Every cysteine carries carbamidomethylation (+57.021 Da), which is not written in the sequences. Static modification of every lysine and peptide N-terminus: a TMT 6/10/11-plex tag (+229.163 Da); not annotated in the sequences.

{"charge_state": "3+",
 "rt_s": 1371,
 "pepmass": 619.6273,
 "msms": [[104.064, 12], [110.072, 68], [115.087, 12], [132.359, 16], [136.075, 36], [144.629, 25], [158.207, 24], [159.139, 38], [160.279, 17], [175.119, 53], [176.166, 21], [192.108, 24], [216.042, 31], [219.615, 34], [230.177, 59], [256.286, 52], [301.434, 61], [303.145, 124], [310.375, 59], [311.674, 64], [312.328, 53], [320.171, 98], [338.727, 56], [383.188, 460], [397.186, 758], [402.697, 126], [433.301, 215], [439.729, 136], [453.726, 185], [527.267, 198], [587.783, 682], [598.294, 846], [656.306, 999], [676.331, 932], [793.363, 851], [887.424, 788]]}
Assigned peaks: 433.301 (y2 +GK), 676.331 (y3 +Y[Phospho]), 402.697 (y4++ +Q), 527.267 (b2 +CH), 656.306 (b3 +E), 793.363 (b4 +H), 397.186 (b4++), 453.726 (b5++ +L), 887.424 (y5-CH4SO), 598.294 (precursor-CH4SO+++), 110.072 (imm(H)), 136.075 (imm(Y)), 216.042 (imm(Y(ph)))
Leading candidate: CHEHLM[Oxidation]QY[Phospho]GK
How sure: 99%
Other contenders: n/a
Mods: oxidation on M6 and phosphorylation on Y8
Backbone bonds with an ion: 7 of 9
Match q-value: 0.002
Source protein: Circadian locomoter output cycles protein kaput (CLOCK, O15516)
Species: Homo sapiens
Precursor neutral mass: 1855.860 Da
Residues the ladder does not order: C1-H2, G9-K10

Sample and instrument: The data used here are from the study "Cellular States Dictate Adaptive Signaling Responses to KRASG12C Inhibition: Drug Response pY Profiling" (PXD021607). The sample comes from Homo sapiens. Sample details: material: KRAS G12C lung cancer cell lines; genotype: KRAS G12C; extract: phosphotyrosine peptide enrichment (anti-pY-1000 and IMAC). Cleavage enzyme: trypsin. Source instrument: Q Exactive.